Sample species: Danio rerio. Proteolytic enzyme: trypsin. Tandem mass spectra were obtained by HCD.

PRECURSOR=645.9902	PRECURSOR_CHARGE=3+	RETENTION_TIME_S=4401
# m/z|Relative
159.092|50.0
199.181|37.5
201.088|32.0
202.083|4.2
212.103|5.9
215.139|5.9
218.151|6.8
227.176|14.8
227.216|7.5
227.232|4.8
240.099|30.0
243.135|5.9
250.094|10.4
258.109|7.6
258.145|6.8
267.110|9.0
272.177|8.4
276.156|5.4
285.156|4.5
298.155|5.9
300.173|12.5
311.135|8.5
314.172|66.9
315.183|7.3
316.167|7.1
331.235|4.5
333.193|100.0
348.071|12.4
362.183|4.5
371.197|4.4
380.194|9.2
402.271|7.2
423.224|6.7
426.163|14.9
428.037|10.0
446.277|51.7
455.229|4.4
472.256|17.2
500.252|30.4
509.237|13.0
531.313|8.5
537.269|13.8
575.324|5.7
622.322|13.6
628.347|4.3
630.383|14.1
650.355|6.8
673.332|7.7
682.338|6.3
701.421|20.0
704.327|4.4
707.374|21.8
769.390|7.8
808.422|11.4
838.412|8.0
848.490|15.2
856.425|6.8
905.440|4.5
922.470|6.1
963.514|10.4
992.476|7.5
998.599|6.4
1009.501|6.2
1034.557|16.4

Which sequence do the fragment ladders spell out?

Since the precursor at m/z 645.9902 has charge 3+, its neutral mass is 1934.949 Da.

Here is the y series, read from the C-terminus and starting from water plus a proton (19.018):
y2 276.156: +257.138 = a gap (could be E + K, or R + T, in either order)
y3 423.224: +147.068 = F
y4 537.269: +114.045 = N
y5 650.355: +113.086 = L/I
y6 707.374: +57.019 = G
y7 808.422: +101.048 = T
y8 922.470: +114.048 = N
y9 1009.501: +87.031 = S
From the final y ion to the full peptide (MH+): 926.46 = a gap, not read here

b ions in order from the N-terminus, measured from a proton (1.007):
b2 243.135: +242.128 = a gap (could be E + L/I, or K + N, in either order)
b3 380.194: +137.059 = H
b4 509.237: +129.043 = E
b5 622.322: +113.085 = L/I
b6 769.390: +147.068 = F
b7 856.425: +87.035 = S

Joining the ladders at b 856.425 and y 1009.501: 71.04 = A

Putting the steps together: (242.128 Da)HELFSASNTGLNF(257.138 Da). This is not a full sequence. I and L are not distinguished.

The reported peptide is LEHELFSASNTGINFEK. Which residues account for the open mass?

The gap of 242.128 is LE, calculated 242.127.
The gap of 257.138 is EK, calculated 257.138.
Its calculated mass is 1934.937 Da, and the precursor gives 1934.949.

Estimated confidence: firm
Interpreted peaks: 215.14 is a2 | 243.14 is b2 | 258.15 is y2-H2O | 276.16 is y2 | 362.18 is b3-H2O | 380.19 is b3 | 423.22 is y3 | 455.23 is b8-H2O++ | 509.24 is b4 | 537.27 is y4 | 622.32 is b5 | 650.36 is y5 | 707.37 is y6 | 769.39 is b6 | 808.42 is y7 | 838.41 is b7-H2O | 856.43 is b7 | 905.44 is y8-NH3 | 922.47 is y8 | 992.48 is y9-NH3 | 1009.50 is y9